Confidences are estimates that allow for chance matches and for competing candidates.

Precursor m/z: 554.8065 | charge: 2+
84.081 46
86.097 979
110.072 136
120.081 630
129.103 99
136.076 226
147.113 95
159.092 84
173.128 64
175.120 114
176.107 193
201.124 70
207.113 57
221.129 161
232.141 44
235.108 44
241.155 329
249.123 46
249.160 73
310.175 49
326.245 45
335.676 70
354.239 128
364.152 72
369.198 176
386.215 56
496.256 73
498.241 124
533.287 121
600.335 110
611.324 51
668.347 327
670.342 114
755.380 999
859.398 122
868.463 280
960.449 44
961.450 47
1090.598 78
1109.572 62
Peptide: (fo)-VLLSGIEHGR
Assignment confidence: 85%
PTMs: formylation on the N-terminus; Theoretical neutral mass: 1107.6037 Da; Mass error: -4.7 ppm; Cleavages seen: 8 of 9; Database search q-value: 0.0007; Order not shown by the fragments: V1-L2
Labelled peaks: 175.120 (y1), 232.141 (y2), 369.198 (y3), 498.241 (y4), 611.324 (y5), 668.347 (y6), 755.380 (y7), 868.463 (y8), 241.155 (b2), 354.239 (b3), 326.245 (a3), 173.128 (int(LS-CO)), 201.124 (int(LS)), 86.097 (L/I immonium), 110.072 (H immonium)

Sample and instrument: Sample: Sordaria macrospora. Experimental condition: material: mycelium; medium: biomalt maize medium (BMM), liquid; time: 3 days growth; extract: anti-TagRFP-T pulldown, in-gel tryptic digest. Protease for the digest: trypsin. Instrument of acquisition: Q Exactive HF. Charge deconvolution was applied to those fragments whose charge was readable.